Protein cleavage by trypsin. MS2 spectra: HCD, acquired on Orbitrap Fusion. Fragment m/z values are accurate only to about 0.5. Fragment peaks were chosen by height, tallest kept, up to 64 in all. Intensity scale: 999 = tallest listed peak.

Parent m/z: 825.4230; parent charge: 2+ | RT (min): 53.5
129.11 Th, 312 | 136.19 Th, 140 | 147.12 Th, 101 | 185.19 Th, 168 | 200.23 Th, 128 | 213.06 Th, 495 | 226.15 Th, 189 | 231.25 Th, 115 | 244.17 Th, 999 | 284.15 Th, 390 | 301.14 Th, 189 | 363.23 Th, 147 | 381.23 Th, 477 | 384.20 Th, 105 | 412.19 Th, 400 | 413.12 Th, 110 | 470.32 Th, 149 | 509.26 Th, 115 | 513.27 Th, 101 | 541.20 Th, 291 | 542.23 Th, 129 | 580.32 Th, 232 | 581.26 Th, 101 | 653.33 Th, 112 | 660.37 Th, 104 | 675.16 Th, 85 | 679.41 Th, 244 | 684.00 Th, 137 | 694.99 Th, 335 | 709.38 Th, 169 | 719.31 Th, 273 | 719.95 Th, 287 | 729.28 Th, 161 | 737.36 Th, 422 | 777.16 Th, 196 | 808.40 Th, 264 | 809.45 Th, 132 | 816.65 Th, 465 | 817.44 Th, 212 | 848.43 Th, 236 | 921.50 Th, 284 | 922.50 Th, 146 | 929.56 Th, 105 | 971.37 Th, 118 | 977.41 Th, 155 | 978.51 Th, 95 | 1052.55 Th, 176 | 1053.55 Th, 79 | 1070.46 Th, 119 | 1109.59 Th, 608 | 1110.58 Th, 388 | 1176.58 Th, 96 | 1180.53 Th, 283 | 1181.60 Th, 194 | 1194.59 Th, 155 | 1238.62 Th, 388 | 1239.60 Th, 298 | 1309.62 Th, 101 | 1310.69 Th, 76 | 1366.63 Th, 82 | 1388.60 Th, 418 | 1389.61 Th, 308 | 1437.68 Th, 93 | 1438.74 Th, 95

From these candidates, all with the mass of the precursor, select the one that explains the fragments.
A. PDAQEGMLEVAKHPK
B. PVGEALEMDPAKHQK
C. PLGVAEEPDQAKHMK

A, peptide PDAQEGMLEVAKHPK.

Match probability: 0.99
Fragment matches: 129.11 y1-18 | 147.12 y1 | 185.19 a2 | 213.06 b2 | 226.15 y2-18 | 244.17 y2 | 284.15 b3 | 363.23 y3-18 | 381.23 y3 | 384.20 a4 | 412.19 b4 | 413.12 b4 isotope | 509.26 y4 | 513.27 a5 | 541.20 b5 | 542.23 b5 isotope | 580.32 y5 | 679.41 y6 | 684.00 y12^2+ | 719.31 y13^2+ | 729.28 b7 | 777.16 y14^2+ | 808.40 y7 | 809.45 y7 isotope | 816.65 p-18^2+ | 921.50 y8 | 922.50 y8 isotope | 971.37 b9 | 1052.55 y9 | 1070.46 b10 | 1109.59 y10 | 1110.58 y10 isotope | 1238.62 y11 | 1239.60 y11 isotope | 1366.63 y12 | 1388.60 b13-18 | 1389.61 b13-18 isotope | 1437.68 y13 | 1438.74 y13 isotope